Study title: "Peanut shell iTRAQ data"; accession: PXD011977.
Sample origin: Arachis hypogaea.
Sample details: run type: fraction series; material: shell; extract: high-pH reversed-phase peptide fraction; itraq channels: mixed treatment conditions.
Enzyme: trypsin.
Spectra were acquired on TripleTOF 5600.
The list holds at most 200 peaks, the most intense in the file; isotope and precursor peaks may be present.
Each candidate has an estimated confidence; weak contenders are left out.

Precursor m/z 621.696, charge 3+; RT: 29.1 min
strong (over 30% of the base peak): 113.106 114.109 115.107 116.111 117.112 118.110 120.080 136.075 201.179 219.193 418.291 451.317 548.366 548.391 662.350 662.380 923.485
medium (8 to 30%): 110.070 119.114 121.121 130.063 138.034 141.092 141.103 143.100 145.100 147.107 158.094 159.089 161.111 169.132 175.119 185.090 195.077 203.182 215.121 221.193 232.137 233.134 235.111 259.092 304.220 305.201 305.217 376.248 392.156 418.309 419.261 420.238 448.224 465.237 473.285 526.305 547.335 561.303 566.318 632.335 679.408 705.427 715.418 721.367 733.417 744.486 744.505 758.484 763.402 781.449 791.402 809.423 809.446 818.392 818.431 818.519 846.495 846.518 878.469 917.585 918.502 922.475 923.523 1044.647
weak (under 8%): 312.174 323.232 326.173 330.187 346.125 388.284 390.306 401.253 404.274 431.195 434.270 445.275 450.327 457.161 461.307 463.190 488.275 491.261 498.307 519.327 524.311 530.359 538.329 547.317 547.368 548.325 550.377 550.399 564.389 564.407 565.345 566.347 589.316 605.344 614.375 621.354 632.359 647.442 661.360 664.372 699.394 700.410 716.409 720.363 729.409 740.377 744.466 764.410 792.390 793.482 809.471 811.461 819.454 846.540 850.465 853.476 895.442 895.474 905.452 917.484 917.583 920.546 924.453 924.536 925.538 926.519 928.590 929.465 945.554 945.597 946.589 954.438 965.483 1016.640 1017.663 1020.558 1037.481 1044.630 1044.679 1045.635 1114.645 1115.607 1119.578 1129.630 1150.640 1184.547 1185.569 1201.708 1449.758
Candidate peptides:
- [iTRAQ8plex]-IEDFNPVPVPK[iTRAQ8plex] [0.99]
Elemental formula: C73[13C]14H139N19[15N]2O23; Monoisotopic mass: 1862.0763 Da; Intensity explained: 35%; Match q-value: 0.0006; Protein: HP domain-containing protein (Ahy_A04g020442, A0A445DHP5); Species: Arachis hypogaea; Order taken from the database: P6-V7
Interpreted peaks:
tag reporter 113.106
tag reporter 114.109
tag reporter 115.107
tag reporter 116.111
tag reporter 117.112
tag reporter 118.110
tag reporter 119.114
tag reporter 121.121
a(1)+ 390.306
b(1)+ 418.291
y(1)+ 451.317
y(7)-NH3++ 519.327
y(2)-H2O+ 530.359
b(2)+ 547.335
y(2)+ 548.366
y(3)+ 647.442
b(3)+ 662.350
y(4)+ 744.486
b(4)-H2O+ 791.402
b(4)+ 809.446
a(5)+ 895.474
b(5)-H2O+ 905.452
b(5)+ 923.485
b(7)+ 1119.578
y(8)+ 1201.708